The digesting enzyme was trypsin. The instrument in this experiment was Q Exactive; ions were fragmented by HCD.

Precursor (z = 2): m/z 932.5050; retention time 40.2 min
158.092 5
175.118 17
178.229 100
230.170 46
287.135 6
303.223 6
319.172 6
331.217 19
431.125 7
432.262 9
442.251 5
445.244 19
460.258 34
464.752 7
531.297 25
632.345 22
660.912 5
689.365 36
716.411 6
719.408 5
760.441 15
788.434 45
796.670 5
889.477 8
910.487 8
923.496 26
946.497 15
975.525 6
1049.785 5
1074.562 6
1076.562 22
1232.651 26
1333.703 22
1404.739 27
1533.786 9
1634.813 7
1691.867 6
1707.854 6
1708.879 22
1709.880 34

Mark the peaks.
y(1)-NH3+ (158.092), y(1)+ (175.118), whole tag (230.170), internal TGQ (287.135), a(1)+ (303.223), y(3)+ (319.172), b(1)+ (331.217), b(2)-H2O+ (442.251), b(2)+ (460.258), b(3)+ (531.297), b(4)+ (632.345), b(5)+ (689.365), y(7)+ (719.408), a(6)+ (760.441), b(6)+ (788.434), b(7)+ (889.477), precursor-H2O++ (923.496), b(8)+ (946.497), y(10)+ (975.525), b(9)+ (1074.562), y(11)+ (1076.562), y(14)+ (1333.703), y(15)+ (1404.739), y(16)+ (1533.786)

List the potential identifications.
(+229.16)-TEATGVTGQASSLLSGR, 0.99

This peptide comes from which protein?
Collagen alpha-1(XVIII) chain (Col18a1, A0A8I6GLR1), residues 1741 to 1757; it is shared, with other genes numbering 1.

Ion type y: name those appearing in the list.
y1, y3, y7, y10, y11, y14, y15 and y16.

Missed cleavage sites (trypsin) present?
None present.